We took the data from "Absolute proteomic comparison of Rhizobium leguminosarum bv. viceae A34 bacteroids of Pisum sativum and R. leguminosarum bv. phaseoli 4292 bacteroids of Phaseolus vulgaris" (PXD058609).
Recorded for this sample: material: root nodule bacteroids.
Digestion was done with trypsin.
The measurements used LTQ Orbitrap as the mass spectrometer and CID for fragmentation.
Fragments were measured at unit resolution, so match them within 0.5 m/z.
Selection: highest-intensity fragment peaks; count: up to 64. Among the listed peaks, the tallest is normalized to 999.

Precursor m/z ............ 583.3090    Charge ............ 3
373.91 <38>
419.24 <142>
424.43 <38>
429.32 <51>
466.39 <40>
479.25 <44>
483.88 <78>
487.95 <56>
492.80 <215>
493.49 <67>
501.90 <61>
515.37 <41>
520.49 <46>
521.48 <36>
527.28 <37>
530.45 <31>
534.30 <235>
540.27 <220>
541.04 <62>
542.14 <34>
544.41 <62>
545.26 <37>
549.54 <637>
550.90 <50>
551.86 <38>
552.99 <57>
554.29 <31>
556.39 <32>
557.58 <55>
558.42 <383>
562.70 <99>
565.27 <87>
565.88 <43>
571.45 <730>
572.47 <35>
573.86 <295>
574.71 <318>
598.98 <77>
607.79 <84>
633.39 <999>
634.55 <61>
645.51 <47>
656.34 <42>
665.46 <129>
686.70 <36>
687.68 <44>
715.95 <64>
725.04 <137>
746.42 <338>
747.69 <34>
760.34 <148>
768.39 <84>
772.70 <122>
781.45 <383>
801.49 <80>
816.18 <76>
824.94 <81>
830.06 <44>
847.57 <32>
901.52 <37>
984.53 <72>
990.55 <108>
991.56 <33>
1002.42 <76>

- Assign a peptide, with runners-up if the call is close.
  VSIEKENTTIVDGSGAK
Conf.: 0.99

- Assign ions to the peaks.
  y5 419.24, y6 534.30, y7 633.39, y8 746.42, y8^2+ 373.91, y9 847.57, y9^2+ 424.43, y14^2+ 725.04, y15^2+ 781.45, y16^2+ 824.94, b4 429.32, b8 901.52, b9 1002.42, b10^2+ 558.42, b11^2+ 607.79, b12^2+ 665.46, b5-NH3 540.27, b9-H2O^2+ 492.80, b10-H2O^2+ 549.54, y7 M+1 634.55

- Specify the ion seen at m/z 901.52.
  Identity of m/z 901.52: b8 - the first 8 residues (VSIEKENT), charge 1+.

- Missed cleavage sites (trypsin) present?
  After K5; 1 in total.

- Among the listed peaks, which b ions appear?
  b4, b8, b9, b10, b11 and b12.

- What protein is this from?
  Chaperonin GroEL 2 (groEL2, Q9L691, Rhizobium leguminosarum), residues 323 to 339 (shared; other genes: 2).